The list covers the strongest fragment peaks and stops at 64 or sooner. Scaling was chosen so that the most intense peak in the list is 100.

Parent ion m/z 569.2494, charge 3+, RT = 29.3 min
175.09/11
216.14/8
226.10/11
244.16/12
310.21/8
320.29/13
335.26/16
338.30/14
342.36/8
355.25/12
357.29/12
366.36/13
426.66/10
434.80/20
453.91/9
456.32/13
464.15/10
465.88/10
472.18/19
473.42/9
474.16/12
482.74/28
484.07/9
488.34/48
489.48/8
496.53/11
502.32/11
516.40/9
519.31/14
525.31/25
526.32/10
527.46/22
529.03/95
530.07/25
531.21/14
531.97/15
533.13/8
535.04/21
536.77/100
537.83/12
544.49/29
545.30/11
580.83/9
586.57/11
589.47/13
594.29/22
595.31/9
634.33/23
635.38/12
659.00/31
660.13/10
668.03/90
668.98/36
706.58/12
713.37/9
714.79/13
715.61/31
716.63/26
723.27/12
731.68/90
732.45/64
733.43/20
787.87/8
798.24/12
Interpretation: NEKFDFGHW[Oxidation]GHC[Carbamidomethyl]R
Certainty: 50%
Other possibilities: NEKFDFGH[Oxidation]WGHC[Carbamidomethyl]R, probability 20%
Localization is not certain.
Interpreted peaks for the leading candidate:
175.09/11 (y1)
216.14/8 (a2)
226.10/11 (b2-H2O)
244.16/12 (b2)
310.21/8 (unassigned)
320.29/13 (unassigned)
335.26/16 (y2)
338.30/14 (unassigned)
342.36/8 (unassigned)
355.25/12 (b3-NH3)
357.29/12 (unassigned)
366.36/13 (unassigned)
426.66/10 (unassigned)
434.80/20 (y6^2)
453.91/9 (unassigned)
456.32/13 (unassigned)
464.15/10 (unassigned)
465.88/10 (unassigned)
472.18/19 (y3)
473.42/9 (unassigned)
474.16/12 (unassigned)
482.74/28 (unassigned)
484.07/9 (unassigned)
488.34/48 (b8^2)
489.48/8 (unassigned)
496.53/11 (unassigned)
502.32/11 (unassigned)
516.40/9 (unassigned)
519.31/14 (b4)
525.31/25 (unassigned)
526.32/10 (unassigned)
527.46/22 (unassigned)
529.03/95 (y4)
530.07/25 (y4 iso1)
531.21/14 (unassigned)
531.97/15 (unassigned)
533.13/8 (unassigned)
535.04/21 (unassigned)
536.77/100 (y8^2)
537.83/12 (unassigned)
544.49/29 (unassigned)
545.30/11 (unassigned)
580.83/9 (unassigned)
586.57/11 (unassigned)
589.47/13 (b9^2)
594.29/22 (y9^2)
595.31/9 (unassigned)
634.33/23 (b5)
635.38/12 (b5 iso1)
659.00/31 (unassigned)
660.13/10 (unassigned)
668.03/90 (y10^2)
668.98/36 (unassigned)
706.58/12 (unassigned)
713.37/9 (y5-H2O)
714.79/13 (unassigned)
715.61/31 (unassigned)
716.63/26 (unassigned)
723.27/12 (unassigned)
731.68/90 (y11^2 or y5)
732.45/64 (unassigned)
733.43/20 (unassigned)
787.87/8 (unassigned)
798.24/12 (unassigned)

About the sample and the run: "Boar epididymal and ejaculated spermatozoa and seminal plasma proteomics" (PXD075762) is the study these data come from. The sample was prepared from Sus scrofa domesticus. Protein digestion was performed with trypsin. Instrument: LTQ Orbitrap Velos, CID. Fragments were measured at unit resolution, so match them within 0.5 m/z.